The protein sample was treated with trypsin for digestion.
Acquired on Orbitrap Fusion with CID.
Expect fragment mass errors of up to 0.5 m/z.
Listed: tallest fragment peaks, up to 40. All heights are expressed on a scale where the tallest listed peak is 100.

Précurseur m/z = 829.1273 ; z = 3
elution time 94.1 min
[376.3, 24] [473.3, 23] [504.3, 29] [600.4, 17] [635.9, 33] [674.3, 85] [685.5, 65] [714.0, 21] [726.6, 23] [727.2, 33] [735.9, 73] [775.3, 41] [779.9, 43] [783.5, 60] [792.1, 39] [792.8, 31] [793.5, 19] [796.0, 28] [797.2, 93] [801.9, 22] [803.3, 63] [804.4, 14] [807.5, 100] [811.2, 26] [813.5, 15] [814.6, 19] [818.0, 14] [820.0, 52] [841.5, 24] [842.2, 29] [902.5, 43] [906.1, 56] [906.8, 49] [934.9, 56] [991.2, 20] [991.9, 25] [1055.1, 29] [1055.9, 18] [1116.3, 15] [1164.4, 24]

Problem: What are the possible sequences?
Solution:
* (+229.16)-GQRPESGEEAVTLVEGLQK(+229.16), probability 0.99

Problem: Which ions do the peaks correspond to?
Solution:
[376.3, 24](y1+) [473.3, 23](?) [504.3, 29](y2+) [600.4, 17](b9++) [635.9, 33](b10++) [674.3, 85](y4+) [685.5, 65](b11++) [714.0, 21](?) [726.6, 23](?) [727.2, 33](?) [735.9, 73](b12++) [775.3, 41](?) [779.9, 43](?) [783.5, 60](b13-H2O++) [792.1, 39](?) [792.8, 31](b13++) [793.5, 19](?) [796.0, 28](?) [797.2, 93](?) [801.9, 22](y13++) [803.3, 63](y5+) [804.4, 14](y5+ 13C) [807.5, 100](?) [811.2, 26](?) [813.5, 15](?) [814.6, 19](?) [818.0, 14](?) [820.0, 52](?) [841.5, 24](?) [842.2, 29](b14++) [902.5, 43](y6+) [906.1, 56](?) [906.8, 49](b15++) [934.9, 56](b16++) [991.2, 20](?) [991.9, 25](b17++) [1055.1, 29](?) [1055.9, 18](?) [1116.3, 15](?) [1164.4, 24](?)

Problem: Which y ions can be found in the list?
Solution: y1, y2, y4, y5, y6 and y13.